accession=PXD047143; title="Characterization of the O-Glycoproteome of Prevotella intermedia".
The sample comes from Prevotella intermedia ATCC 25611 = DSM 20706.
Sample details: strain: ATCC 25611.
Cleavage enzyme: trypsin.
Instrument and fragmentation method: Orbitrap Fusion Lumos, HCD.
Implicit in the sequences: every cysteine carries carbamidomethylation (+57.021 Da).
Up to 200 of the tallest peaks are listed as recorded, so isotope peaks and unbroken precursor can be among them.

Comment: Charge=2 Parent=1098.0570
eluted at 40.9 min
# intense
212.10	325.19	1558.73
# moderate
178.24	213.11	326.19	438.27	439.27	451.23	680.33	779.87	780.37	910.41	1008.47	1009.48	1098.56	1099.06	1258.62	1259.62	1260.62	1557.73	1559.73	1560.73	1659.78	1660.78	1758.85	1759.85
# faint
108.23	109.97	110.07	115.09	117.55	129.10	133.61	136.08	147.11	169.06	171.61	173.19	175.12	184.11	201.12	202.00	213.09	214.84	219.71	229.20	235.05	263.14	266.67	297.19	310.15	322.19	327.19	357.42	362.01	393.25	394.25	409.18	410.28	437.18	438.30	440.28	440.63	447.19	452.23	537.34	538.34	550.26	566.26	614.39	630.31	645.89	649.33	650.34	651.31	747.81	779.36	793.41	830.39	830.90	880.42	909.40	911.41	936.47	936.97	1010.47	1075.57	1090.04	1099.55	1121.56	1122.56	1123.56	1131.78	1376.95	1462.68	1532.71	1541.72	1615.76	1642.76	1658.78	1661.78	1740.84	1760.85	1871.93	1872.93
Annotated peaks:
y1: 175.12
y2: 322.19
y3: 451.23
y4: 566.26
y7: 909.40
y8: 1008.47
y9: 1121.56
y10: 1258.62
y13: 1557.73
y13 2+: 779.36
y14: 1658.78
b2: 212.10
b3: 325.19
b4: 438.27
b5: 537.34
a2: 184.11
a3: 297.19
a4: 410.28
VT internal: 201.12
PSDH internal: 437.18
PSDHI internal: 550.26
PSDHIV internal: 649.33
imm H: 110.07
b2 isotope: 213.11
b3 isotope: 326.19
b3 2nd isotope: 327.19
b4 isotope: 439.27
b4 2nd isotope: 440.28
y3 isotope: 452.23
b5 isotope: 538.34
y9 isotope: 1122.56
y9 2nd isotope: 1123.56
Likeliest peptide: [Delta:H(2)C(2)]-ANIIVTPSDHIVTNQDEFR - 0.90
Mods: an acetaldehyde adduct on the N-terminus
Monoisotopic mass: 2194.1018 Da
Error: -1.1 ppm
Share of listed intensity explained: 45%
Bond coverage: 13 of 18
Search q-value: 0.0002
Order not fixed by the main ion series: A1-N2, P7-D9, T13-Q15